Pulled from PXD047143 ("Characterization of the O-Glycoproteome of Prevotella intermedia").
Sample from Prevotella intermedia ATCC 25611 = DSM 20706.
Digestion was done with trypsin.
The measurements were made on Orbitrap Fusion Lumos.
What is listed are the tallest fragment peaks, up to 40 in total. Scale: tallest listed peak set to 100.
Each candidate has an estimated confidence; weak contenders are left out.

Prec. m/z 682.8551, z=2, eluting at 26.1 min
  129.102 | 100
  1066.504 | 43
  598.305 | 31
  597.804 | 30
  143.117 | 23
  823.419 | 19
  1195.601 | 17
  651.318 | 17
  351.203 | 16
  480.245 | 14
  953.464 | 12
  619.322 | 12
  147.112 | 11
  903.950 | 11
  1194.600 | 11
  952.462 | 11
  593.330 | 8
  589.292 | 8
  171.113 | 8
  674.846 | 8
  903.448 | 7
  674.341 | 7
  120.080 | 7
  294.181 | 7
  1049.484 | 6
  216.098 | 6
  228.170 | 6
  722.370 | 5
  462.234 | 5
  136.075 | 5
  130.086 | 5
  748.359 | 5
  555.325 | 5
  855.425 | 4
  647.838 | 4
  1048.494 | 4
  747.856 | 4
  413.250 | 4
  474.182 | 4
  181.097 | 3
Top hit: AVKNETEIEGFK
Reliability: 0.99
Not ruled out: -
PTMs: none; Precursor error: -2.0 ppm; Matched intensity: 80%; Backbone bonds with an ion: 10 of 11
Peak annotations: 120.080 F immonium | 129.102 y1-H2O | 130.086 y1-NH3 | 143.117 a2 | 147.112 y1 | 171.113 b2 | 228.170 int VK | 294.181 y2 | 351.203 y3 | 413.250 b4 | 462.234 y4-H2O | 474.182 int NETE | 480.245 y4 | 589.292 y10-NH3++ | 593.330 y5 | 597.804 y10++ | 598.305 y10++ isotope | 674.341 precursor-NH3++ | 674.846 precursor-NH3++ isotope | 722.370 y6 | 823.419 y7 | 952.462 y8 | 953.464 y8 isotope | 1048.494 y9-H2O | 1049.484 y9-NH3 | 1066.504 y9 | 1194.600 y10